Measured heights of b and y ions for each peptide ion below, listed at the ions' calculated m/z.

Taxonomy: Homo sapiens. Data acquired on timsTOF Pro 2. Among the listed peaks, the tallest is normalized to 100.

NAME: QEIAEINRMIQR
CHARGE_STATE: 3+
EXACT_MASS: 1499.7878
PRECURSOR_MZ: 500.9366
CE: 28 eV
Mass         abundance    Annotation
--------------------------------------
303.178      64           y2
416.262      9            y3
465.769      83           y7²⁺
530.290      100          y8²⁺
547.302      23           y4
565.809      86           y9²⁺
622.351      82           y10²⁺
686.872      88           y11²⁺

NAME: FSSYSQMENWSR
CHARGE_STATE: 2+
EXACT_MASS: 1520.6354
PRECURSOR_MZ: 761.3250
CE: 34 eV
Mass         abundance    Annotation
--------------------------------------
562.273      33           y4
572.235      74           b5
691.316      100          y5
700.294      36           b6
822.356      57           y6
950.415      59           y7
960.377      51           b8
1037.447     69           y8
1200.510     12           y9
1260.499     63           b10
1287.542     12           y10
1374.574     67           y11

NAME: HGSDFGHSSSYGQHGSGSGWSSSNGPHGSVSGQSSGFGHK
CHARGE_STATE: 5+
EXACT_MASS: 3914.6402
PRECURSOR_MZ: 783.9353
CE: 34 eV
Mass         abundance    Annotation
--------------------------------------
369.651      100          b7²⁺
413.167      67           b8²⁺
544.215      94           b5
545.283      55           y5
601.237      36           b6
632.315      39           y6
719.347      52           y7
734.850      27           y15²⁺
738.295      61           b7
742.801      89           b14²⁺
763.361      49           y16²⁺
915.365      93           b19²⁺
950.930      63           y20²⁺
1072.481     44           y22²⁺

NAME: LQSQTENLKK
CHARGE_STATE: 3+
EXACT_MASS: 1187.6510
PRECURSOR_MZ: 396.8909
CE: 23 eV
Mass         abundance    Annotation
--------------------------------------
275.208      69           y2
388.292      99           y3
457.241      63           b4
474.261      99           y8²⁺
502.335      100          y4
538.291      96           y9²⁺
631.377      63           y5
732.425      56           y6
801.374      42           b7
860.484      87           y7
947.516      65           y8

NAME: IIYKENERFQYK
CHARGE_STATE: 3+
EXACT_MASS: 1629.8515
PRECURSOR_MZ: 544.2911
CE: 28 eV
Mass         abundance    Annotation
--------------------------------------
310.176      36           y2
492.749      52           y7²⁺
557.270      40           y8²⁺
585.303      25           y4
621.317      68           y9²⁺
661.349      59           b10²⁺
702.849      100          y10²⁺
741.404      33           y5
742.880      40           b11²⁺
759.391      42           y11²⁺
870.447      31           y6
984.490      28           y7
1113.532     25           y8

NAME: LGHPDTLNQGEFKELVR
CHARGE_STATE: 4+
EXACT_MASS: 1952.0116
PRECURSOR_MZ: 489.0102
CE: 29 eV
Mass         abundance    Annotation
--------------------------------------
308.172      100          b3
488.746      31           b9²⁺
489.274      61           y8²⁺
516.314      98           y4
610.325      65           y10²⁺
621.299      55           b6
644.409      38           y5
734.383      33           b7
783.881      7            b14²⁺

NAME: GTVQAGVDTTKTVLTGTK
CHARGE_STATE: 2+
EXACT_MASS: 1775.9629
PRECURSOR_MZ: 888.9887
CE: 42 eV
Mass         abundance    Annotation
--------------------------------------
305.182      37           y3
386.203      17           b4
406.230      68           y4
457.241      64           b5
514.262      12           b6
519.314      37           y5
613.330      100          b7
719.430      39           y7
728.357      34           b8
829.405      17           b9
847.525      31           y8
930.453      26           b10
948.572      19           y9
1049.620     55           y10
1058.548     16           b11
1159.595     7            b12
1164.647     19           y11
1263.715     22           y12
1320.737     18           y13
1371.748     17           b14
1391.774     23           y14
1472.796     42           b15